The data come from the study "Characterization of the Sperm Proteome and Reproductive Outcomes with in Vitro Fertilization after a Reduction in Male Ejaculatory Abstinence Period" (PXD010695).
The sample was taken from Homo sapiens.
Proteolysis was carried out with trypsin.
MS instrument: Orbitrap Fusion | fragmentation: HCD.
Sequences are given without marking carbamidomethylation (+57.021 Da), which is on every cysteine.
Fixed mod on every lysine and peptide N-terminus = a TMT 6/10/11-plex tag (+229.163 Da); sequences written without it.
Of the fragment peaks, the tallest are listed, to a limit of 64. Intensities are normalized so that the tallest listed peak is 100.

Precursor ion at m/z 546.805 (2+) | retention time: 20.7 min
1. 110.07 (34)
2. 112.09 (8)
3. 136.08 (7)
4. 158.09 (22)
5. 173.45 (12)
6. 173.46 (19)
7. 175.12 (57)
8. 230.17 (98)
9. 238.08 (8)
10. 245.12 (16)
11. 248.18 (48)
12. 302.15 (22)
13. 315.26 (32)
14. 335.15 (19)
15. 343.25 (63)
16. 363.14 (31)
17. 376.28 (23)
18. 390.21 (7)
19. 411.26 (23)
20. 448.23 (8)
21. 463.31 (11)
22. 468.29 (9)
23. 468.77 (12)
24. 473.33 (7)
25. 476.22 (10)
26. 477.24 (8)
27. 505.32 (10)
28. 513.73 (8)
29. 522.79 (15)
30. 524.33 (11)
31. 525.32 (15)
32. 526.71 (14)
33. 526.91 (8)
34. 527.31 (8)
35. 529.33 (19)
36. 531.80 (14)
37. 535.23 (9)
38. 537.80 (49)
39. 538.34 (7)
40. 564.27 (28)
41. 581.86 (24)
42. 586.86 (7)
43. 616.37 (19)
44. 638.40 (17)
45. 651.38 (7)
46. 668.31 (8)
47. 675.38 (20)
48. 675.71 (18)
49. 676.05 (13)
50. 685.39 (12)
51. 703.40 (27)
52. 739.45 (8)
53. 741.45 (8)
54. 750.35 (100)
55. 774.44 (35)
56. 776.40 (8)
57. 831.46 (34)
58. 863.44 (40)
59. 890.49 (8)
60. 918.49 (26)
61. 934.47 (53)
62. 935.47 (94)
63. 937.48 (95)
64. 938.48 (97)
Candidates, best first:
- LWSSAGSR - 0.99
PTMs: only the fixed ones
Molecular formula: C45[13C]4H78N13[15N]O14
Monoisotopic mass: 1091.5926 Da
Bonds covered: 7 of 7
From protein: Polyribonucleotide nucleotidyltransferase 1, mitochondrial (PNPT1, Q8TCS8)
Residues: 38-45
Organism: Homo sapiens
Measured neutral mass: 1091.595 Da
Order taken from the database: none
Assignments:
112.09  Imm-R-NH3
158.09  y(1)-NH3
175.12  y(1)
230.17  intact tag
245.12  y(2)-NH3
302.15  y(3)-NH3
315.26  a(1)
343.25  b(1)
390.21  y(4)
477.24  y(5)
529.33  b(2)
537.80  precursor-H2O²⁺
564.27  y(6)
616.37  b(3)
685.39  b(4)-H2O
703.40  b(4)
750.35  y(7)
774.44  b(5)
831.46  b(6)
890.49  a(7)
918.49  b(7)